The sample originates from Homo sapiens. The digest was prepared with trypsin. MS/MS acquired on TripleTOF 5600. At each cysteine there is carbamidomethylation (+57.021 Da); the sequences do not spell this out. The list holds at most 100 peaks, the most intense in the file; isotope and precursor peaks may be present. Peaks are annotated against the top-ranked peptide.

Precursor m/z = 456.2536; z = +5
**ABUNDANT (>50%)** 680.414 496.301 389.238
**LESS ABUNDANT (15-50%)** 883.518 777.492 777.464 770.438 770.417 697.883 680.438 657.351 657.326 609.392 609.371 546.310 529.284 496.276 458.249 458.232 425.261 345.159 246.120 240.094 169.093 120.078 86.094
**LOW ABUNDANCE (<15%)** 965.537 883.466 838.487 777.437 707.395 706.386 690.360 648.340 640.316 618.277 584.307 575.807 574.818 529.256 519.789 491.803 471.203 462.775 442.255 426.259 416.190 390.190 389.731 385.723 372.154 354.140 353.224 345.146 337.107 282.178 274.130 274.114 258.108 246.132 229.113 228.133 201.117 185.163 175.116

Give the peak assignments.
175.116 = y1; 425.261 = y3; 496.301 = y4; 609.392 = y5; 680.414 = y6; 777.464 = y7; 389.238 = y7²⁺; 462.775 = y8²⁺; 519.789 = y9²⁺; 648.340 = y11²⁺; 697.883 = y12²⁺; 345.159 = b3; 458.249 = b4; 529.284 = b5; 657.351 = b6; 770.417 = b7; 883.518 = b8; 640.316 = b6-NH3; 965.537 = b9-NH3; 246.132 = a2; 258.108 = internal-EQ; 354.140 = internal-EQN-H2O; 372.154 = internal-EQN; 86.094 = Imm-L/I; 120.078 = Imm-F

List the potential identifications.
{"CIALAQLLVEQNFPAIAIHR": "high"}